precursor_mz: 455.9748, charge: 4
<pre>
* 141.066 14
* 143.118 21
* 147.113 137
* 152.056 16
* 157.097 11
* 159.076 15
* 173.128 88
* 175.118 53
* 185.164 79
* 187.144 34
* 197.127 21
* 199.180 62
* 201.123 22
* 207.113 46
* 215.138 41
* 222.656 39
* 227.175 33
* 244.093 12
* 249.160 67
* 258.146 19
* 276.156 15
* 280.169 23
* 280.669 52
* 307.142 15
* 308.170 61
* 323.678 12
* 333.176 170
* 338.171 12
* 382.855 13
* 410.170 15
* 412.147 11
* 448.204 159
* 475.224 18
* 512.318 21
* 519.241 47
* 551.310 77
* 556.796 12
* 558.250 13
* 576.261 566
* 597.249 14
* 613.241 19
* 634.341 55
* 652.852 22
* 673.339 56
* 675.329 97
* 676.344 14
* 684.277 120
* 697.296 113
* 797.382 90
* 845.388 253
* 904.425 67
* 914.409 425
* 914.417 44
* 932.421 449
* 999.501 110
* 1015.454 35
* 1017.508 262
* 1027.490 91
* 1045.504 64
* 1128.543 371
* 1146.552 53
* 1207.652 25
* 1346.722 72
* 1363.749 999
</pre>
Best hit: LH(cam)DLHGDSITVGADGEK (confidence 50%); else (cam)-LHDLHGDSITVGADGEK (confidence 25%)
Peak labels for the leading candidate: 147.113 y(1), 276.156 y(2), 333.176 y(3), 448.204 y(4), 519.241 y(5), 576.261 y(6), 675.329 y(7), 338.171 y(7)++, 308.170 b(2), 673.339 b(5), 845.388 b(7), 932.421 b(8), 1045.504 b(9), 1146.552 b(10), 382.855 b(10)+++, 258.146 y(2)-H2O, 558.250 y(6)-H2O, 914.409 b(8)-H2O, 1027.490 b(9)-H2O, 1128.543 b(10)-H2O, 904.425 a(8), 1017.508 a(9), 157.097 int. VG, 173.128 int. SI-CO, 187.144 int. IT-CO, 197.127 int. IT-H2O, 201.123 int. SI, 215.138 int. IT, 244.093 int. GAD

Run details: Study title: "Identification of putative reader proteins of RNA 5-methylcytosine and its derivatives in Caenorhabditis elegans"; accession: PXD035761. organism=Caenorhabditis elegans. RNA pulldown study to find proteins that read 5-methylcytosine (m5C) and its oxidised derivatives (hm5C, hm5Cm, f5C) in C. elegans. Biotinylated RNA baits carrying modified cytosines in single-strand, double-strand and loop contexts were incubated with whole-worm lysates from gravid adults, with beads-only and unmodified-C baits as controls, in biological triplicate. The protease here was trypsin. Recorded on Q Exactive. Where isotope peaks gave a fragment's charge, it was converted to its singly charged m/z.